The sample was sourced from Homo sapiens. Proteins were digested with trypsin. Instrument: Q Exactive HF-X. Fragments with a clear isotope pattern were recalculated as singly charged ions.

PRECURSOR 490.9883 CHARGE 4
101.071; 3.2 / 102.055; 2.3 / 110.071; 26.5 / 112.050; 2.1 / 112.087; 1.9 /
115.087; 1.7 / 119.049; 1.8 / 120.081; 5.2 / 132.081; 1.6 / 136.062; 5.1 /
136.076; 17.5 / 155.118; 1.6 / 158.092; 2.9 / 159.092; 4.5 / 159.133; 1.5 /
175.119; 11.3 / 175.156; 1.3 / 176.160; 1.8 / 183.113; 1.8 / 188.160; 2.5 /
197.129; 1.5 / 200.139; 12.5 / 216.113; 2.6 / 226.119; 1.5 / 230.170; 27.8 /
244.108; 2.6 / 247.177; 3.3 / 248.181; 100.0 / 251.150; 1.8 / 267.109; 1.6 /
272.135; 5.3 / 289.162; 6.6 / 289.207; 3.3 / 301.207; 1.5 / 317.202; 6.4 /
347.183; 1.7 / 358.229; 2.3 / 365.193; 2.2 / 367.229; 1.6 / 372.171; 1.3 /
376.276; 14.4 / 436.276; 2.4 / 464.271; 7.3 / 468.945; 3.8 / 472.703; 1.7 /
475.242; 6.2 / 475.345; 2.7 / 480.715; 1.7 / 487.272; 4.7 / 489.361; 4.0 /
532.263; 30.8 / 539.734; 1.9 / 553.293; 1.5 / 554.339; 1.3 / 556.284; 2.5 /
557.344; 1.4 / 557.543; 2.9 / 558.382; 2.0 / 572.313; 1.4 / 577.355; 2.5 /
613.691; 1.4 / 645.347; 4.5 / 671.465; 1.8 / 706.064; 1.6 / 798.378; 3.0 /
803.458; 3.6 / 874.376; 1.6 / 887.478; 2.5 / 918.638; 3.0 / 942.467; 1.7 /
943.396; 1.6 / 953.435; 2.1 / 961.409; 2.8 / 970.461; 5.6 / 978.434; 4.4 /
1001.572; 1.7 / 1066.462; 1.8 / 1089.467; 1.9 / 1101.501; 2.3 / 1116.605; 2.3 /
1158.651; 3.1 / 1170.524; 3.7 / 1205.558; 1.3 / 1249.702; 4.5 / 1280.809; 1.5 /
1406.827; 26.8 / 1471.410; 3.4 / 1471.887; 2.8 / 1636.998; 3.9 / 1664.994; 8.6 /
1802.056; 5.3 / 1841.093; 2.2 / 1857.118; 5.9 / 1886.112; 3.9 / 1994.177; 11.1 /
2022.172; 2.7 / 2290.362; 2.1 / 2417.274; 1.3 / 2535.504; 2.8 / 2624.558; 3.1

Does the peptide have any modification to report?
Yep: a TMT 6/10/11-plex tag on the N-terminus and carbamidomethylation on C6.

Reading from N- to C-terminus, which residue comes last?
That is arginine (R).

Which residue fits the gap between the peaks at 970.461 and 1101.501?
The residue matching the gap of 131.040 is methionine (M), residue mass 131.040.

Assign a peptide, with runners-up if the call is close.
[TMT6plex]-NIHESC[Carbamidomethyl]MSQIGWNR
Match confidence: 99%

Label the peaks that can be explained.
101.071 [imm(Q)], 102.055 [imm(E)], 110.071 [imm(H)], 112.087 [imm(R-NH3)], 158.092 [y(1)-NH3], 159.092 [imm(W)], 175.119 [y(1)], 230.170 [cleaved tag], 272.135 [y(2)-NH3], 289.162 [y(2)], 475.242 [y(3)], 532.263 [y(4)], 645.347 [y(5)], 942.467 [a(6)], 953.435 [b(6)-NH3], 970.461 [b(6)], 1101.501 [b(7)], 1170.524 [b(8)-H2O]

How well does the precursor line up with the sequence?
-0.3 ppm, based on a calculated m/z of 490.9884.

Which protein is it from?
Glucose-6-phosphate 1-dehydrogenase (G6PD, P11413), residues 153 to 166.